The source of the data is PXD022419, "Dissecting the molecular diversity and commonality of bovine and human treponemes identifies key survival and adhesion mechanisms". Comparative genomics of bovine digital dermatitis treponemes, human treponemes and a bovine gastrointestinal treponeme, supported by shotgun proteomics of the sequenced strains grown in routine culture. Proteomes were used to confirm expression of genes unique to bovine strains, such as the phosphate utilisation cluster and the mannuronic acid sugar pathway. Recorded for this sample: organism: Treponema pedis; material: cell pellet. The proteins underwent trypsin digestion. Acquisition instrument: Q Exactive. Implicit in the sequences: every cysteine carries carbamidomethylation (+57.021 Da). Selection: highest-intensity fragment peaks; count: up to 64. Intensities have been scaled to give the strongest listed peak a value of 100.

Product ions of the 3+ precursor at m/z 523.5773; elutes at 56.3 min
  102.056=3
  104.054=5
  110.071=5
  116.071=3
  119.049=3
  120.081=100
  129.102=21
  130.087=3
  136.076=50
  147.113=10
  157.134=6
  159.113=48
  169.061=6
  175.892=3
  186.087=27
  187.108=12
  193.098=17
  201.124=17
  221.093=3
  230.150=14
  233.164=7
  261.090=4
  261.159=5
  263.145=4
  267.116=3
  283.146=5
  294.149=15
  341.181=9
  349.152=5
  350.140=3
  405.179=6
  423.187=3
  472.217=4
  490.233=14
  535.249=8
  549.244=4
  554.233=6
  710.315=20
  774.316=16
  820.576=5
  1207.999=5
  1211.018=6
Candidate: SVGQYFIGYMEM(+15.99)K [confident, 99%]
PTMs: oxidation on M12; Monoisotopic mass: 1567.7051 Da; Precursor mass error: +3.2 ppm; Matched intensity: 83%; Bonds covered: 7 of 12; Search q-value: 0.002; Protein: Long-chain-fatty-acid--CoA ligase (TPE_2471, S5ZWY0); Position in protein: 388-400; Measured neutral mass: 1567.710 Da; Order not shown by the fragments: S1-V2, G3-Y5, F6-I7, G8-Y9
Fragment matches:
  102.056=3 "E immonium"
  104.054=5 "M immonium"
  110.071=5 "unassigned"
  116.071=3 "unassigned"
  119.049=3 "unassigned"
  120.081=100 "F immonium"
  129.102=21 "y1-18"
  130.087=3 "y1-17"
  136.076=50 "Y immonium"
  147.113=10 "y1"
  157.134=6 "unassigned"
  159.113=48 "a2"
  169.061=6 "unassigned"
  175.892=3 "unassigned"
  186.087=27 "int(GQ)"
  187.108=12 "b2"
  193.098=17 "int(GY-28)"
  201.124=17 "unassigned"
  221.093=3 "int(GY)"
  230.150=14 "y2-64"
  233.164=7 "int(FI-28)"
  261.090=4 "int(ME)"
  261.159=5 "int(FI)"
  263.145=4 "unassigned"
  267.116=3 "unassigned"
  283.146=5 "unassigned"
  294.149=15 "y2"
  341.181=9 "unassigned"
  349.152=5 "int(GQY)"
  350.140=3 "y5-18^2+"
  405.179=6 "y3-18"
  423.187=3 "y3"
  472.217=4 "unassigned"
  490.233=14 "y4-64"
  535.249=8 "b5"
  549.244=4 "unassigned"
  554.233=6 "y4"
  710.315=20 "y6-64"
  774.316=16 "y6"
  820.576=5 "unassigned"
  1207.999=5 "unassigned"
  1211.018=6 "unassigned"